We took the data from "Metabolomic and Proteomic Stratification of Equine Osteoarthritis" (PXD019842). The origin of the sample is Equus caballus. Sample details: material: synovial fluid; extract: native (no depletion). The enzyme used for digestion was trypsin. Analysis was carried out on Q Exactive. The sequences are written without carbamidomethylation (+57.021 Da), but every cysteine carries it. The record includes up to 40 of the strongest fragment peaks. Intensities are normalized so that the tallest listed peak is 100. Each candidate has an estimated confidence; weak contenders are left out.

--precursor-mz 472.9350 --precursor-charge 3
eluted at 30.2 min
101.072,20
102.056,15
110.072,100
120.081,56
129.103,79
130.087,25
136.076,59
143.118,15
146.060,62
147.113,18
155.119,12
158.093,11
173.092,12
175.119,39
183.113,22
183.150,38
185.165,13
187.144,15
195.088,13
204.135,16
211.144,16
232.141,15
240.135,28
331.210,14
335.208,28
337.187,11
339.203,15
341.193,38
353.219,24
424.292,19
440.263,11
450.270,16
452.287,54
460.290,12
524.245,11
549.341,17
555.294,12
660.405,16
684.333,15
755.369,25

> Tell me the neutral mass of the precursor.
Multiplying (m/z − 1.00728) by 3 gives a neutral mass of 1415.783 Da.

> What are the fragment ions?
y1 +K = 147.113 | y2 +G = 204.135 | y3 +H = 341.193 | y4 +V = 440.263 | y5 +D = 555.294 | y6 +E = 684.333 | y7 +A = 755.369 | b2 +[Gln->pyro-Glu]-QK = 240.135 | b3 +L = 353.219 | b4 +V = 452.287 | b5 +P = 549.341 | y1-H2O = 129.103 | y1-NH3 = 130.087 | b3-H2O = 335.208 | a4 = 424.292 | Imm-Q = 101.072 | Imm-E = 102.056 | Imm-H = 110.072

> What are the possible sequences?
[Gln->pyro-Glu]-QKLVPLAEDVHGK (secure, 99%)